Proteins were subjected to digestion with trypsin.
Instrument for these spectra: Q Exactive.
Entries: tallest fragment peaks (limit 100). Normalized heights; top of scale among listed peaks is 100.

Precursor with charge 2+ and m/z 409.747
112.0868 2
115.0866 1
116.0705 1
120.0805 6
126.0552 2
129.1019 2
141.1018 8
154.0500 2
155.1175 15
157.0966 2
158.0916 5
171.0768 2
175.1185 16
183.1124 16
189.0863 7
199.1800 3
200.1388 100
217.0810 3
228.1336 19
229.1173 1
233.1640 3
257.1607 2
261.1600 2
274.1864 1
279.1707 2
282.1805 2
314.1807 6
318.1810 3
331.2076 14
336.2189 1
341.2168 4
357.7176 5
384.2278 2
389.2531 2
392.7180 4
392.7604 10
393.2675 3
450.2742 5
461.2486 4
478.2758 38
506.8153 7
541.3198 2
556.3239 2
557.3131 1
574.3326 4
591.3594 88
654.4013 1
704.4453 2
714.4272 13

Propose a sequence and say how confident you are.
1. VQIFGVR (confidence 95%)

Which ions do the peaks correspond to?
175.1185 = y1, 274.1864 = y2, 331.2076 = y3, 478.2758 = y4, 591.3594 = y5, 228.1336 = b2, 341.2168 = b3, 158.0916 = y1-17, 257.1607 = y2-17, 314.1807 = y3-17, 461.2486 = y4-17, 574.3326 = y5-17, 200.1388 = a2, 129.1019 = internal GV-28, 157.0966 = internal GV, 233.1640 = internal IF-28, 261.1600 = internal IF, 318.1810 = internal IFG, 112.0868 = immonium R-17, 120.0805 = immonium F

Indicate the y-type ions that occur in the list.
y1, y2, y3, y4 and y5.